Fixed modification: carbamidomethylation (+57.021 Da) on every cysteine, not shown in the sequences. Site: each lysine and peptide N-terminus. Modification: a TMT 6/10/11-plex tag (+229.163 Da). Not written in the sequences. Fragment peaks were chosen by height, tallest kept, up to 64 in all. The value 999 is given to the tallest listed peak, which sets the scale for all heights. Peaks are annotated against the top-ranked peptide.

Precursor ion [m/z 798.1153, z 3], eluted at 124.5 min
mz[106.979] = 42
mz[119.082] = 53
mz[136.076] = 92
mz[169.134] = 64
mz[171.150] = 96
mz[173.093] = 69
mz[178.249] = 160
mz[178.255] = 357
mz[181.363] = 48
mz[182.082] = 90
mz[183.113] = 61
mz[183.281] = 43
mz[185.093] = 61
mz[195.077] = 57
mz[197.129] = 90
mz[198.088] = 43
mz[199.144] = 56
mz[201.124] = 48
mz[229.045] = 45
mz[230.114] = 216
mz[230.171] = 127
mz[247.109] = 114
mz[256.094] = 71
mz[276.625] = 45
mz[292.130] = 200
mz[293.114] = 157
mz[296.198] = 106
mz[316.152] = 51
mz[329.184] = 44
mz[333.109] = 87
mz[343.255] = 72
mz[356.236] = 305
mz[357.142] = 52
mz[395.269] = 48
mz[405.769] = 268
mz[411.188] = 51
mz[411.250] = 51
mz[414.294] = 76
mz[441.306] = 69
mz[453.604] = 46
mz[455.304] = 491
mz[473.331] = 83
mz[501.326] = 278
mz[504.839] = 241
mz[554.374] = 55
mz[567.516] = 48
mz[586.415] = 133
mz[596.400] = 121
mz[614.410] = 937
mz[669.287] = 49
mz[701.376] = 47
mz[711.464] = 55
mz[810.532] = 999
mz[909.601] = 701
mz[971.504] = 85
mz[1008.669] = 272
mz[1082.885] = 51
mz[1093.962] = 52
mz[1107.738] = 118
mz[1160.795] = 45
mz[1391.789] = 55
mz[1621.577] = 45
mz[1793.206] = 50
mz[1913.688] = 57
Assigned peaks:
- 182.082: y1 +Y
- 411.188: y3 +TQ
- 343.255: b1 +L
- 414.294: b2 +A
- 501.326: b3 +S
- 614.410: b4 +I
- 711.464: b5 +P
- 810.532: b6 +V
- 909.601: b7 +V
- 1008.669: b8 +V
- 1107.738: b9 +V
- 292.130: y2-H2O
- 293.114: y2-NH3
- 596.400: b4-H2O
- 473.331: a3
- 586.415: a4
- 169.134: int. PV-CO
- 171.150: int. VV-CO
- 173.093: int. AT
- 183.113: int. SI-H2O
- 197.129: int. PV
- 199.144: int. VV
- 201.124: int. SI
- 230.114: int. TQ
- 296.198: int. PVV
- 316.152: int. SEV
- 329.184: int. VTQ
- 395.269: int. PVVV
- 136.076: imm Y
- 230.171: cleaved tag
Best hit: LASIPVVVVATTAGTGSEVTQY, 99%
Modifications: only the fixed ones
Molecular formula: C104[13C]4H179N24[15N]O35
Intensity explained: 62%
Cleavages seen: 11 of 21
From protein: Iron-containing alcohol dehydrogenase (Dhaf_0588, B8FV08)
Protein positions: 126-147
Taxon: Desulfitobacterium hafniense
Termini: one end was not made by the enzyme
Order not fixed by the main ion series: A10-V19, T20-Q21

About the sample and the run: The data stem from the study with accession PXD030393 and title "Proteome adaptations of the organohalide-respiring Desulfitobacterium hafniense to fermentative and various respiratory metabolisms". Species sampled: Desulfitobacterium hafniense DCB-2. Desulfitobacterium hafniense strain DCB-2 was grown in six conditions (pyruvate fermentation and five respiratory combinations of electron donors: pyruvate, lactate, H2; and acceptors: fumarate, the organohalide 3-chloro-4-hydroxyphenylacetate) to identify proteins linked to each energy metabolism. Triplicate cultures (18 samples) were split over two TMT10plex sets with a pooled bridge channel, each set fractionated into 12 OFF-Gel fractions. Conditions of this sample: strain: DCB-2; material: cells; extract: OFF-Gel peptide fraction; fraction: 01. Digestion was done with trypsin. Acquired on Orbitrap Fusion Lumos with HCD.